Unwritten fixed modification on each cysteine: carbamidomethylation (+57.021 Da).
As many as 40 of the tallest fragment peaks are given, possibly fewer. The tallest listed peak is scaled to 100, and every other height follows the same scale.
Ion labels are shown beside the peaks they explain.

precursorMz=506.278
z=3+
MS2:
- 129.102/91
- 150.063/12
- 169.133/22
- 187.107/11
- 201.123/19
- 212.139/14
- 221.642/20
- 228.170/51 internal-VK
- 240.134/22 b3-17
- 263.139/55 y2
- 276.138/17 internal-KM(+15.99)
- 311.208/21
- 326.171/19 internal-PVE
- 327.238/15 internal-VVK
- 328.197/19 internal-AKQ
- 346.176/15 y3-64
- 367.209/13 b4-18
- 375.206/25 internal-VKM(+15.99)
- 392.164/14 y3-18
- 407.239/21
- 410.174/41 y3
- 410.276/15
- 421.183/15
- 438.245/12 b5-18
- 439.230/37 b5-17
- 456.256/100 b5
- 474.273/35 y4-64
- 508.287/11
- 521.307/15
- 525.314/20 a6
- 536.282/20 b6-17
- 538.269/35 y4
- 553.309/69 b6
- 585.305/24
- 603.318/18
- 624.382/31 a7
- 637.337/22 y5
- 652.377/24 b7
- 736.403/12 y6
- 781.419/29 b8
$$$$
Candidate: GAKQAPVEVVKM(+15.99)PF
Conf.: 0.99
Molecular formula: C69H113N17O19S
Bonds covered: 8 of 13
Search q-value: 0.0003
Protein's organism: Caenorhabditis elegans
Neutral mass: 1515.812 Da

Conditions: The analysed material came from Caenorhabditis elegans. Recorded for this sample: strain: syp-4::ha(ie29); gfp::cosa-1(meIs8); genotype: HA-tagged SYP-4, GFP-tagged COSA-1; material: meiotic nuclei from germline; time: young adult (48 hours after L1); medium: peptone-enriched nematode growth medium with E. coli OP50; treatment: bait: anti-HA antibody (SYP-4::HA); extract: anti-HA immunoprecipitation, in-gel digestion. Proteolysis: chymotrypsin.